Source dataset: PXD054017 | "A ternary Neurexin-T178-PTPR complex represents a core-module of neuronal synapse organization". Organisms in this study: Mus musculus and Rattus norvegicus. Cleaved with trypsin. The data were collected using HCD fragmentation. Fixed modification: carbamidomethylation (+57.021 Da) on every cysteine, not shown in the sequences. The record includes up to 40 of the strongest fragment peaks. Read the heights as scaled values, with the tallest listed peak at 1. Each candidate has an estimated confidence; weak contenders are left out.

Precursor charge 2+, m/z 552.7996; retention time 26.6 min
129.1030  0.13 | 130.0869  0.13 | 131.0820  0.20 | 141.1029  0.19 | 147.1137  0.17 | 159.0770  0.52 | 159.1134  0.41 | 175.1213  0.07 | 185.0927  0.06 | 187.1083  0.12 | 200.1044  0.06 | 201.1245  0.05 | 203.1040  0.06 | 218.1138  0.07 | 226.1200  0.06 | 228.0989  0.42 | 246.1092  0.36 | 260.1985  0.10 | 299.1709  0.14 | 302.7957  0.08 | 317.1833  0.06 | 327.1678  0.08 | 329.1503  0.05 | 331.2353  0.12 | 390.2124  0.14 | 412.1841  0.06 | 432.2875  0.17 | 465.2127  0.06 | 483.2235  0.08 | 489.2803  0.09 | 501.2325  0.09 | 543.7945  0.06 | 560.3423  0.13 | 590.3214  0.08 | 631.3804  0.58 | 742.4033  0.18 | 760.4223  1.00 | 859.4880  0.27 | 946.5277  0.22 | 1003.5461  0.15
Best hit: TGSVEAQTALK
Confidence: 99%
Close rivals: none
Monoisotopic mass: 1103.5823 Da
Bond coverage: 10 of 10
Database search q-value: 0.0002
Observed mass: 1103.585 Da
Residues the ladder does not order: none
Peak assignments: y1-H2O at 129.1030, y1-NH3 at 130.0869, a2 at 131.0820, y1 at 147.1137, b2 at 159.0770, internal SV-CO at 159.1134, internal SV at 187.1083, internal AQ at 200.1044, a3 at 218.1138, b3-H2O at 228.0989, b3 at 246.1092, y2 at 260.1985, b4-H2O at 327.1678, y3 at 331.2353, y4 at 432.2875, precursor-H2O²⁺ at 543.7945, y5 at 560.3423, y6 at 631.3804, y7 at 760.4223, y8 at 859.4880, y9 at 946.5277, y10 at 1003.5461